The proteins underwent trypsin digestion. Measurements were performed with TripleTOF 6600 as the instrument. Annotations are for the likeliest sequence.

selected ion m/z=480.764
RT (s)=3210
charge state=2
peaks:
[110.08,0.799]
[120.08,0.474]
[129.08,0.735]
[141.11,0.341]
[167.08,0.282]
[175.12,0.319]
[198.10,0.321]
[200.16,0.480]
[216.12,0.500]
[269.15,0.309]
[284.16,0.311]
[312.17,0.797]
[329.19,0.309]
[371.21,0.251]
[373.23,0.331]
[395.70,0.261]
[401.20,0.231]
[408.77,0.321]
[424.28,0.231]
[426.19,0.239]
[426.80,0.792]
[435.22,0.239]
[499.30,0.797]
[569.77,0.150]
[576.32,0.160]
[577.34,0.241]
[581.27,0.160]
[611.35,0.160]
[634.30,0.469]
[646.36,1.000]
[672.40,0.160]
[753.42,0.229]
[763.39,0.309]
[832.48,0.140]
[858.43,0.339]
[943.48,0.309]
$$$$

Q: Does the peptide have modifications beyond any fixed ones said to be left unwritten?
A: No modification to report.

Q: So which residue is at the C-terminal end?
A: It is arginine (R).

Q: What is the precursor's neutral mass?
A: 959.513 Da, i.e. (m/z − 1.00728) × 2.

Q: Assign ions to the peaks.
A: 175.12 = y1, 329.19 = y3, 499.30 = y5, 646.36 = y6, 373.23 = y7^2+, 832.48 = y8, 312.17 = y3-NH3, 120.08 = Imm-F

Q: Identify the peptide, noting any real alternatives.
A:
* GASVFGLPGR | 0.99

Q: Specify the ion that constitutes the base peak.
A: m/z 646.36 is labelled y6, which refers to the last 6 residues (FGLPGR), charge 1+.

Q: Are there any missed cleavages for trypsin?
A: No missed cleavages.

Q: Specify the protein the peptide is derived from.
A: 2-methylcitrate dehydratase 2 (prpD2, Q8NSL3), residues 80 to 89.

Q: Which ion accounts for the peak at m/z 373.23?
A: The ion y7^2+ accounts for m/z 373.23: the last 7 residues (VFGLPGR), charge 2+.